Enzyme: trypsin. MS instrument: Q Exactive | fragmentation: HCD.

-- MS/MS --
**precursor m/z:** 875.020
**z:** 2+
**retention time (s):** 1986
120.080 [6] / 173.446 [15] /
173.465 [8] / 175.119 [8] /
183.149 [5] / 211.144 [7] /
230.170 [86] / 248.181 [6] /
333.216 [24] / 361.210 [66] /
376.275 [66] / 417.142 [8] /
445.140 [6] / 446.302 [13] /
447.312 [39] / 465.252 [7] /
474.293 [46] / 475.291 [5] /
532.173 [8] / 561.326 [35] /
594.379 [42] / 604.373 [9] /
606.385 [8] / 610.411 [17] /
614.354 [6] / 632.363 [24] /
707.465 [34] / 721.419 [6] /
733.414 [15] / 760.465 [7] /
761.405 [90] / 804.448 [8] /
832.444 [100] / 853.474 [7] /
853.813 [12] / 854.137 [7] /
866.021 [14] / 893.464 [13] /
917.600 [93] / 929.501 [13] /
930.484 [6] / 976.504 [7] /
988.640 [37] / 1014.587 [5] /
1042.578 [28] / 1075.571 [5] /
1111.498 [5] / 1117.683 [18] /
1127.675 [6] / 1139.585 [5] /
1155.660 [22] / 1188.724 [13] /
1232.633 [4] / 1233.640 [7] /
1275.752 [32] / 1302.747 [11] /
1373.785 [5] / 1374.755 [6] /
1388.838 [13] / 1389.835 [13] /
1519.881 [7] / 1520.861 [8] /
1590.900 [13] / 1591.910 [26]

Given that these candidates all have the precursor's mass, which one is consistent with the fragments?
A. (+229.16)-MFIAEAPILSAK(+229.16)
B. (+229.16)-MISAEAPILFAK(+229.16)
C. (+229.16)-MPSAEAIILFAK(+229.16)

Choice B ((+229.16)-MISAEAPILFAK(+229.16)).

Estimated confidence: 99%
Fragment assignments: 120.080 Imm-F; 183.149 int. PI-CO; 211.144 int. PI; 230.170 whole tag; 333.216 a1; 361.210 b1; 376.275 y1; 446.302 a2; 447.312 y2; 474.293 b2; 561.326 b3; 594.379 y3; 614.354 b4-H2O; 632.363 b4; 707.465 y4; 733.414 a5; 761.405 b5; 804.448 a6; 832.444 b6; 866.021 prec-H2O 2+; 917.600 y6; 929.501 b7; 988.640 y7; 1014.587 a8; 1042.578 b8; 1117.683 y8; 1127.675 a9; 1155.660 b9; 1188.724 y9; 1275.752 y10; 1388.838 y11; 1389.835 y11 isotope